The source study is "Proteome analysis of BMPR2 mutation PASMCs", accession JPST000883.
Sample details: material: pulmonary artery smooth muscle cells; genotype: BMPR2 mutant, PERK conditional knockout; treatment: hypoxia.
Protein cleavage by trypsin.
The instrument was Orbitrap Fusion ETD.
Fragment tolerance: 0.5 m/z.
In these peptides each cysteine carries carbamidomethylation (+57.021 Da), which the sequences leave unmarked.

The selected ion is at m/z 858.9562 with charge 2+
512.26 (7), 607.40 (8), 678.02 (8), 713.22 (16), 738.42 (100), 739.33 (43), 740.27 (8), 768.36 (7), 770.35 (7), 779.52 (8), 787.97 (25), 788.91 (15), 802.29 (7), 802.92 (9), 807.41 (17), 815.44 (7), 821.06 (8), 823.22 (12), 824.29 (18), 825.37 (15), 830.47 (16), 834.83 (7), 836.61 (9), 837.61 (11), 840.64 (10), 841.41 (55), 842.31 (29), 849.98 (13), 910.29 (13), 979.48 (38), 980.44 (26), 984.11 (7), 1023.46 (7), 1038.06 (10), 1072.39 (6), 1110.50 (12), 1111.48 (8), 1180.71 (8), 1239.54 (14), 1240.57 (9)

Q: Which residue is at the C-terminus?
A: Residue: arginine (R).

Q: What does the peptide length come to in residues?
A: Residue count: 15.

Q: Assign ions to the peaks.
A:
512.26  y4
738.42  y6 +PE
910.29  y8 +GD
1023.46  y9 +I
1110.50  y10 +S
1239.54  y11 +E
802.29  y14^2 +KHV
607.40  b5
807.41  b7 +SI
979.48  b9 +GD
779.52  a7
849.98  precursor-H2O^2
739.33  y6 13C
980.44  b9 13C
1111.48  y10 13C
1240.57  y11 13C

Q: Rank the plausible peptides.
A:
1. LKHVESIGDPEHISR (99%)